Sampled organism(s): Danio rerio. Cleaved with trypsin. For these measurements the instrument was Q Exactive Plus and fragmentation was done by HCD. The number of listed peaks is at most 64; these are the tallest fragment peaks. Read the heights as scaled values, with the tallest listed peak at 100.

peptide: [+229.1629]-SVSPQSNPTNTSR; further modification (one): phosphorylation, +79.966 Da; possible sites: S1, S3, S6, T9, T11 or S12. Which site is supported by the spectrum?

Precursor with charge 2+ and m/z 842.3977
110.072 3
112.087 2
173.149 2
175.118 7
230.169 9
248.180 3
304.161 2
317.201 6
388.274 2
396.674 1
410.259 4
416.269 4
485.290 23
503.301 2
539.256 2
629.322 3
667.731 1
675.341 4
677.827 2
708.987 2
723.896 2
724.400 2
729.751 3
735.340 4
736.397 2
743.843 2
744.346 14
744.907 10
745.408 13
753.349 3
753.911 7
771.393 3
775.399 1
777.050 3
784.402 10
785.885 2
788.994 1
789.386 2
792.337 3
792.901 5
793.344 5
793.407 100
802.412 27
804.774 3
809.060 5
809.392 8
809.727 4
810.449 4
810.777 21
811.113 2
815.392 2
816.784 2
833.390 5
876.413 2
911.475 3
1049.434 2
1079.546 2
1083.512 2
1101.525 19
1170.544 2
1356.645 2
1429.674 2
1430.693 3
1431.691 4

S3 bears the modification, and the peptide is [+229.1629]-SVS[+79.9663]PQSNPTNTSR. On the basis of b1 at 317.201 and b2 at 416.269, the site that fits is S3, not S1. When tested against y8 at 876.413 and y10 at 1101.525, the placement at S3 holds and the placement at S6 does not. S3 accounts for y6 at 675.341, y7 at 789.386 and y10 at 1101.525, which T9 cannot do.

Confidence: confident, 99%
Annotated peaks:
imm R-NH3	112.09
y1	175.12
intact tag	230.17
b1	317.20
a2	388.27
b2	416.27
b3-H3PO4	485.29
y6	675.34
y7	789.39
p-H3PO4(2+)	793.41
p-H2O(2+)	833.39
y8	876.41
b7-H3PO4	911.48
y10-H2O	1083.51
y10	1101.53
y11-H3PO4	1170.54